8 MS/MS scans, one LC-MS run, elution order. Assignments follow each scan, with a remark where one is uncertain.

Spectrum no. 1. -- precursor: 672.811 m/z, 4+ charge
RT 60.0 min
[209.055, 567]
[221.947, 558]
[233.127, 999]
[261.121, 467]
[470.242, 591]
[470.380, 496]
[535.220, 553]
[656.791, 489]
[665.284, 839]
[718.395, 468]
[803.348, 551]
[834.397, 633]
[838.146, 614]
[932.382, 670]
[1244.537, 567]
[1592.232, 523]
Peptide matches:
* GSDGDGRLPYLNLPYHESMDAHSR at M+1, toss-up
Peak assignments:
[209.055, 567] ?
[221.947, 558] ?
[233.127, 999] ?
[261.121, 467] ?
[470.242, 591] y_4
[470.380, 496] ?
[535.220, 553] y_9(2+)
[656.791, 489] ?
[665.284, 839] y_11(2+)
[718.395, 468] ?
[803.348, 551] y_7
[834.397, 633] ?
[838.146, 614] ?
[932.382, 670] y_8
[1244.537, 567] ?
[1592.232, 523] ?

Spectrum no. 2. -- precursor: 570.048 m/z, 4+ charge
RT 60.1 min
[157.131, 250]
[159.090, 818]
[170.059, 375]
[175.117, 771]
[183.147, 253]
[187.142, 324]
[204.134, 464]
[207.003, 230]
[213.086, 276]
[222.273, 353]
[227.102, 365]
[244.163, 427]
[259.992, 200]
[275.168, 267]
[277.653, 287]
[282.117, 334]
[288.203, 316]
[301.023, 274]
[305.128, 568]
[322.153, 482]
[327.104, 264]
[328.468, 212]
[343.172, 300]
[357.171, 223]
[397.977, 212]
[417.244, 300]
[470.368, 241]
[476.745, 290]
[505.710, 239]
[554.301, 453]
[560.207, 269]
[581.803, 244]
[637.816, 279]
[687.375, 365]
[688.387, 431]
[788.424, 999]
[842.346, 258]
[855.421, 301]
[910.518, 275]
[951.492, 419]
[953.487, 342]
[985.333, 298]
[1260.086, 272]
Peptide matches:
* SGHYDLRPPATLIETAHELR at M+1, very likely
PTMs: none; Elemental formula: C100H158N30O31; Theoretical neutral mass: 2275.1709 Da; Explained intensity: 23%; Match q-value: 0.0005; Protein: 3-oxoacyl-[acyl-carrier-protein] synthase 2 (fabF, A0A0K2G7X6)
Peak assignments:
[157.131, 250] ?
[159.090, 818] ?
[170.059, 375] ?
[175.117, 771] y_1
[183.147, 253] ?
[187.142, 324] ?
[204.134, 464] ?
[207.003, 230] ?
[213.086, 276] ?
[222.273, 353] ?
[227.102, 365] ?
[244.163, 427] ?
[259.992, 200] ?
[275.168, 267] ?
[277.653, 287] y_4(2+)
[282.117, 334] b_3
[288.203, 316] y_2
[301.023, 274] ?
[305.128, 568] ?
[322.153, 482] ?
[327.104, 264] ?
[328.468, 212] ?
[343.172, 300] ?
[357.171, 223] ?
[397.977, 212] ?
[417.244, 300] y_3
[470.368, 241] ?
[476.745, 290] ?
[505.710, 239] ?
[554.301, 453] y_4
[560.207, 269] b_5
[581.803, 244] ?
[637.816, 279] ?
[687.375, 365] ?
[688.387, 431] ?
[788.424, 999] ?
[842.346, 258] ?
[855.421, 301] y_7
[910.518, 275] ?
[951.492, 419] y_8-NH3
[953.487, 342] ?
[985.333, 298] ?
[1260.086, 272] ?

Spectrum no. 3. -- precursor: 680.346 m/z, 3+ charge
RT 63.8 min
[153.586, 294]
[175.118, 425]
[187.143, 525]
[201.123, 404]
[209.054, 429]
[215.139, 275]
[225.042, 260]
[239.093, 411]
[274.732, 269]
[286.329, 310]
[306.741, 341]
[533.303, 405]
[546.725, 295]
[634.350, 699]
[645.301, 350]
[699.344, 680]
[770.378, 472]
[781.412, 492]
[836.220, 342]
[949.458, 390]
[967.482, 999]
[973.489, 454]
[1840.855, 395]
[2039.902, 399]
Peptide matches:
* EVNRAEVSSVGEFTSALSR at M+1, very likely
PTMs: none; Elemental formula: C85H140N26O32; Theoretical neutral mass: 2037.0127 Da; Explained intensity: 48%; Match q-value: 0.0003; Protein: Putative periplasmic serine endoprotease DegP-like (NITMOv2_2058, A0A0K2GC01)
Peak assignments:
[153.586, 294] ?
[175.118, 425] y_1
[187.143, 525] ?
[201.123, 404] a_2
[209.054, 429] ?
[215.139, 275] ?
[225.042, 260] ?
[239.093, 411] ?
[274.732, 269] ?
[286.329, 310] ?
[306.741, 341] ?
[533.303, 405] y_5
[546.725, 295] ?
[634.350, 699] y_6
[645.301, 350] ?
[699.344, 680] b_6
[770.378, 472] y_15(2+)
[781.412, 492] y_7
[836.220, 342] ?
[949.458, 390] y_9-H2O
[967.482, 999] y_9
[973.489, 454] ?
[1840.855, 395] ?
[2039.902, 399] ?

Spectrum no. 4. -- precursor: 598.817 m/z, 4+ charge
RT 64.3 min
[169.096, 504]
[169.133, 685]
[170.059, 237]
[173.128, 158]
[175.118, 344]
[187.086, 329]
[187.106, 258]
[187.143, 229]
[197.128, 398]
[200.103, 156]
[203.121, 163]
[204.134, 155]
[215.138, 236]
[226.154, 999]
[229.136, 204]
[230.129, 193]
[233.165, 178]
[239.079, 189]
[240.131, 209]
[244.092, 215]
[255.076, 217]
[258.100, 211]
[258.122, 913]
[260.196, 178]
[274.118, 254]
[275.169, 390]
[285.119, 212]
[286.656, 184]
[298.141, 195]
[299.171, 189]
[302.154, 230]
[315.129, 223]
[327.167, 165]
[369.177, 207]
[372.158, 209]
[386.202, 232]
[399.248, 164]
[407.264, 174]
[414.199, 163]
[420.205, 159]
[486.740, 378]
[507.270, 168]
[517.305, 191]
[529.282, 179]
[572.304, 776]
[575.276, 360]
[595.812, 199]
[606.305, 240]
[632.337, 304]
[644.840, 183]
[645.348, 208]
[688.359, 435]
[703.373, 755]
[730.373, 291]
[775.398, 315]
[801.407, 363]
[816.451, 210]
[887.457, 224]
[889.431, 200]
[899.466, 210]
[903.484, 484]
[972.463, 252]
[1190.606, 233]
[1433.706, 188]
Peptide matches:
* RTESTLSNTLVSAQSLADDVKR at M+1, near certain
PTMs: none; Elemental formula: C98H171N31O38; Theoretical neutral mass: 2390.2401 Da; Explained intensity: 26%; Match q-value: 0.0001; Protein: Putative Cell division protein DivIVA (NITMOv2_0633, A0A0K2G888)
Peak assignments:
[169.096, 504] ?
[169.133, 685] ?
[170.059, 237] ?
[173.128, 158] ?
[175.118, 344] y_1
[187.086, 329] ?
[187.106, 258] ?
[187.143, 229] ?
[197.128, 398] ?
[200.103, 156] ?
[203.121, 163] ?
[204.134, 155] ?
[215.138, 236] ?
[226.154, 999] ?
[229.136, 204] ?
[230.129, 193] ?
[233.165, 178] ?
[239.079, 189] ?
[240.131, 209] ?
[244.092, 215] ?
[255.076, 217] ?
[258.100, 211] ?
[258.122, 913] ?
[260.196, 178] ?
[274.118, 254] ?
[275.169, 390] ?
[285.119, 212] ?
[286.656, 184] ?
[298.141, 195] ?
[299.171, 189] ?
[302.154, 230] ?
[315.129, 223] ?
[327.167, 165] ?
[369.177, 207] ?
[372.158, 209] ?
[386.202, 232] internal-VSAQ
[399.248, 164] ?
[407.264, 174] ?
[414.199, 163] ?
[420.205, 159] ?
[486.740, 378] b_9-H2O(2+)
[507.270, 168] y_9-H2O(2+)
[517.305, 191] y_4
[529.282, 179] ?
[572.304, 776] ?
[575.276, 360] b_5
[595.812, 199] ?
[606.305, 240] ?
[632.337, 304] y_5
[644.840, 183] y_12(2+)
[645.348, 208] ?
[688.359, 435] b_6
[703.373, 755] y_6
[730.373, 291] ?
[775.398, 315] b_7
[801.407, 363] ?
[816.451, 210] y_7
[887.457, 224] ?
[889.431, 200] b_8
[899.466, 210] ?
[903.484, 484] y_8
[972.463, 252] b_9-H2O
[1190.606, 233] ?
[1433.706, 188] ?

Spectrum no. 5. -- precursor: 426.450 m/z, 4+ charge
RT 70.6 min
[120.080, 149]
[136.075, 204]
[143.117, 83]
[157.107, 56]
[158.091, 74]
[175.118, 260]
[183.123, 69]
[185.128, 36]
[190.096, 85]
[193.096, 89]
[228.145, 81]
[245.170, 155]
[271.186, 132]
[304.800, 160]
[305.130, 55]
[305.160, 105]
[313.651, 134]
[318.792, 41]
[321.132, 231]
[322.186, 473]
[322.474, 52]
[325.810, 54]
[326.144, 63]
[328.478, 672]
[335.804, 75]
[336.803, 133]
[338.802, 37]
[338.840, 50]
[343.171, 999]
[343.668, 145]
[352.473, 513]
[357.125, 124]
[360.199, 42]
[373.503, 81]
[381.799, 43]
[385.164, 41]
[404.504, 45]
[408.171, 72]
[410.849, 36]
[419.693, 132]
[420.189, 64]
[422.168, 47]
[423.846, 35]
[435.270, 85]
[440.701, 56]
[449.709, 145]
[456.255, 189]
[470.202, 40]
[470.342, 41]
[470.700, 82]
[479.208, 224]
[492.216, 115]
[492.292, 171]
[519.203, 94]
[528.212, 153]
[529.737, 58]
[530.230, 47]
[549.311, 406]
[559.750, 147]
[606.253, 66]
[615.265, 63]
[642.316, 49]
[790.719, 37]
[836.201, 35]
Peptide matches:
* RADIEGYPDVGGLFR with a calcium ion in place of two protons (+37.947 Da); the site is not settled, very likely
Protein: Rubrerythrin (rbr, A0A0K2GJA4)
Peak assignments:
[120.080, 149] imm(F)
[136.075, 204] imm(Y)
[143.117, 83] ?
[157.107, 56] y_1-H2O
[158.091, 74] y_1-NH3
[175.118, 260] y_1
[183.123, 69] ?
[185.128, 36] ?
[190.096, 85] ?
[193.096, 89] ?
[228.145, 81] b_2
[245.170, 155] ?
[271.186, 132] ?
[304.800, 160] ?
[305.130, 55] ?
[305.160, 105] y_2-NH3
[313.651, 134] ?
[318.792, 41] ?
[321.132, 231] ?
[322.186, 473] y_2
[322.474, 52] ?
[325.810, 54] ?
[326.144, 63] b_3-NH3
[328.478, 672] ?
[335.804, 75] ?
[336.803, 133] ?
[338.802, 37] ?
[338.840, 50] ?
[343.171, 999] b_3
[343.668, 145] ?
[352.473, 513] ?
[357.125, 124] ?
[360.199, 42] ?
[373.503, 81] ?
[381.799, 43] ?
[385.164, 41] ?
[404.504, 45] ?
[408.171, 72] ?
[410.849, 36] ?
[419.693, 132] ?
[420.189, 64] ?
[422.168, 47] ?
[423.846, 35] ?
[435.270, 85] y_3
[440.701, 56] y_8-H2O(2+)
[449.709, 145] y_8(2+)
[456.255, 189] b_4
[470.202, 40] ?
[470.342, 41] ?
[470.700, 82] ?
[479.208, 224] ?
[492.216, 115] ?
[492.292, 171] y_4
[519.203, 94] b_9-H2O(2+)
[528.212, 153] b_9(2+)
[529.737, 58] ?
[530.230, 47] ?
[549.311, 406] y_5
[559.750, 147] y_10(2+)
[606.253, 66] b_11(2+)
[615.265, 63] y_11-H2O(2+)
[642.316, 49] b_6
[790.719, 37] ?
[836.201, 35] ?

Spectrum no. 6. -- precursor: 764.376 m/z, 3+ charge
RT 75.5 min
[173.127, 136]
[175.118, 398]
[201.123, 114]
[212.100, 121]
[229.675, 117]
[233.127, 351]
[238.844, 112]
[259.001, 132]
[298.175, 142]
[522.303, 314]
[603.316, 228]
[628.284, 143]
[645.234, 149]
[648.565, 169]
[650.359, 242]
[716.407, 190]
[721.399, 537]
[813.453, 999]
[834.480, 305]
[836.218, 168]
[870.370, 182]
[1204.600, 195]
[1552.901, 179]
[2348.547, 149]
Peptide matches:
* VTPNGELTPC[Carbamidomethyl]PYM[Oxidation]PLSAGNVR at M+2, likely
* VTPN[Deamidated]GELTPC[Carbamidomethyl]PYM[Oxidation]PLSAGNVR at M+1, long shot
* VTPNGELTP[Oxidation]C[Carbamidomethyl]PYMPLSAGNVR at M+2, long shot
Protein: Putative Radical SAM superfamily protein, Coenzyme PQQ synthesis protein E (NITMOv2_0497, A0A0K2G7K8)
Peak assignments under the best match:
[173.127, 136] a_2
[175.118, 398] y_1
[201.123, 114] b_2
[212.100, 121] ?
[229.675, 117] ?
[233.127, 351] ?
[238.844, 112] ?
[259.001, 132] ?
[298.175, 142] b_3
[522.303, 314] ?
[603.316, 228] y_6
[628.284, 143] ?
[645.234, 149] ?
[648.565, 169] ?
[650.359, 242] ?
[716.407, 190] y_7
[721.399, 537] ?
[813.453, 999] y_8
[834.480, 305] ?
[836.218, 168] ?
[870.370, 182] ?
[1204.600, 195] ?
[1552.901, 179] ?
[2348.547, 149] ?

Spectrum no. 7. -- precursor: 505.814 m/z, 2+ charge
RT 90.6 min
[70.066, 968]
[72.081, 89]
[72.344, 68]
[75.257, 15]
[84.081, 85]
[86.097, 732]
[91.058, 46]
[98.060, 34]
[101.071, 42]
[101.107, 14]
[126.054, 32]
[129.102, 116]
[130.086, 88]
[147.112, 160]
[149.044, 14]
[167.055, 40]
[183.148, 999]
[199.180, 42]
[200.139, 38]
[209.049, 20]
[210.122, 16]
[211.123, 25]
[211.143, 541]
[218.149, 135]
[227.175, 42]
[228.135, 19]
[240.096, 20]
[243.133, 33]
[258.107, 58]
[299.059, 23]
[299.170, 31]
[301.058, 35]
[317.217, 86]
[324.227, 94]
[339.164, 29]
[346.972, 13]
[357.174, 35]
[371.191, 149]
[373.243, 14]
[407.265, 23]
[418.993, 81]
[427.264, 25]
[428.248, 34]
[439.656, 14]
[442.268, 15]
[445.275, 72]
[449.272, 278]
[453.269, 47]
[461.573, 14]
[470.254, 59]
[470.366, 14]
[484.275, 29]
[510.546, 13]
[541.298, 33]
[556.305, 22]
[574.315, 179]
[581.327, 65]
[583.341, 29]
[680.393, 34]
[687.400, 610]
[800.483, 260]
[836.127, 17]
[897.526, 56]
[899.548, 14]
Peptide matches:
* LPILEQVAK, near certain
PTMs: none; Elemental formula: C47H83N11O13; Theoretical neutral mass: 1009.6172 Da; Explained intensity: 89%; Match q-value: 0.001; Protein: Chaperonin GroEL (groEL, A0A0K2G9S5)
Peak assignments:
[70.066, 968] imm(P)
[72.081, 89] imm(V)
[72.344, 68] ?
[75.257, 15] ?
[84.081, 85] imm(K-NH3)
[86.097, 732] imm(L/I)
[91.058, 46] ?
[98.060, 34] ?
[101.071, 42] imm(Q)
[101.107, 14] imm(K)
[126.054, 32] ?
[129.102, 116] y_1-H2O
[130.086, 88] y_1-NH3
[147.112, 160] y_1
[149.044, 14] ?
[167.055, 40] ?
[183.148, 999] a_2
[199.180, 42] internal-IL-CO
[200.139, 38] y_2-H2O
[209.049, 20] ?
[210.122, 16] ?
[211.123, 25] ?
[211.143, 541] b_2
[218.149, 135] y_2
[227.175, 42] internal-IL
[228.135, 19] internal-QV
[240.096, 20] internal-EQ-H2O
[243.133, 33] internal-LE
[258.107, 58] internal-EQ
[299.059, 23] ?
[299.170, 31] internal-QVA
[301.058, 35] ?
[317.217, 86] y_3
[324.227, 94] b_3
[339.164, 29] internal-EQV-H2O
[346.972, 13] ?
[357.174, 35] internal-EQV
[371.191, 149] internal-LEQ
[373.243, 14] ?
[407.265, 23] ?
[418.993, 81] ?
[427.264, 25] y_4-H2O
[428.248, 34] y_4-NH3
[439.656, 14] ?
[442.268, 15] ?
[445.275, 72] y_4
[449.272, 278] y_8(2+)
[453.269, 47] internal-PILE
[461.573, 14] ?
[470.254, 59] ?
[470.366, 14] ?
[484.275, 29] internal-ILEQ
[510.546, 13] ?
[541.298, 33] ?
[556.305, 22] y_5-H2O
[574.315, 179] y_5
[581.327, 65] internal-PILEQ
[583.341, 29] ?
[680.393, 34] internal-PILEQV
[687.400, 610] y_6
[800.483, 260] y_7
[836.127, 17] ?
[897.526, 56] ?
[899.548, 14] ?

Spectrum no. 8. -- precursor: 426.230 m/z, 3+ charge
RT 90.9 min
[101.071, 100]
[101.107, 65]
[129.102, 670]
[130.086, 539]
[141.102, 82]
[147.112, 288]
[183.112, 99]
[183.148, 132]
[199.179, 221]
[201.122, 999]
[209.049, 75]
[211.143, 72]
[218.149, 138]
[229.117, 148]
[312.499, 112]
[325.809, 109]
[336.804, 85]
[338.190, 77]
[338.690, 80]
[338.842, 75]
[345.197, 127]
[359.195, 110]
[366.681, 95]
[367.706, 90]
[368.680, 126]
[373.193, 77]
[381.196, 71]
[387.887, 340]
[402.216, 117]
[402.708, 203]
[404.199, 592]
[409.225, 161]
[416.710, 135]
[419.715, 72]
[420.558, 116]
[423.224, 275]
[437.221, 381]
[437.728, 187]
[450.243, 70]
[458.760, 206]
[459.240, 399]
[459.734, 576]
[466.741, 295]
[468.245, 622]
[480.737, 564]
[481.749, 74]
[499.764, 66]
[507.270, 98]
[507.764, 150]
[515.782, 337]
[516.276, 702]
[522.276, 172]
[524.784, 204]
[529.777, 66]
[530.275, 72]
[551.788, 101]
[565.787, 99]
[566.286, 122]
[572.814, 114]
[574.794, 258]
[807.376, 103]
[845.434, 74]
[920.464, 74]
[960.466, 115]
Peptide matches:
* DLLPILEQVAK + a calcium ion in place of two protons (+37.947 Da) (site open), very likely
Protein: Chaperonin GroEL (groEL, A0A0K2G9S5)
Peak assignments:
[101.071, 100] imm(Q)
[101.107, 65] imm(K)
[129.102, 670] y_1-H2O
[130.086, 539] y_1-NH3
[141.102, 82] ?
[147.112, 288] y_1
[183.112, 99] ?
[183.148, 132] internal-LP-CO
[199.179, 221] ?
[201.122, 999] a_2
[209.049, 75] ?
[211.143, 72] internal-LP
[218.149, 138] y_2
[229.117, 148] b_2
[312.499, 112] y_8(3+)
[325.809, 109] ?
[336.804, 85] ?
[338.190, 77] ?
[338.690, 80] ?
[338.842, 75] ?
[345.197, 127] ?
[359.195, 110] ?
[366.681, 95] ?
[367.706, 90] ?
[368.680, 126] ?
[373.193, 77] ?
[381.196, 71] ?
[387.887, 340] y_10(3+)
[402.216, 117] ?
[402.708, 203] ?
[404.199, 592] ?
[409.225, 161] ?
[416.710, 135] ?
[419.715, 72] y_7(2+)
[420.558, 116] precursor-NH3(3+)
[423.224, 275] ?
[437.221, 381] ?
[437.728, 187] ?
[450.243, 70] ?
[458.760, 206] ?
[459.240, 399] y_8-H2O(2+)
[459.734, 576] y_8-NH3(2+)
[466.741, 295] ?
[468.245, 622] y_8(2+)
[480.737, 564] ?
[481.749, 74] ?
[499.764, 66] ?
[507.270, 98] ?
[507.764, 150] ?
[515.782, 337] y_9-H2O(2+)
[516.276, 702] y_9-NH3(2+)
[522.276, 172] ?
[524.784, 204] y_9(2+)
[529.777, 66] ?
[530.275, 72] ?
[551.788, 101] ?
[565.787, 99] ?
[566.286, 122] ?
[572.814, 114] y_10-NH3(2+)
[574.794, 258] ?
[807.376, 103] ?
[845.434, 74] ?
[920.464, 74] ?
[960.466, 115] b_8

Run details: This one is from Nitrospira moscoviensis. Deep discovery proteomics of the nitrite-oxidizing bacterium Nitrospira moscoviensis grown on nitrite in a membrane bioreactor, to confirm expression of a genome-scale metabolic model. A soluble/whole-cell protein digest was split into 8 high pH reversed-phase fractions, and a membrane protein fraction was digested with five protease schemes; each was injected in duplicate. Recorded for this sample: run type: fraction series; strain: M-1; genome: NZ_CP011801.1; material: cells; medium: NOB mineral salts medium with nitrite; setting: membrane bioreactor, steady state; extract: soluble protein fraction, high pH reversed-phase fractionated; fraction: high pH fraction 5. Cleavage enzyme: trypsin. Spectrometer: Q Exactive.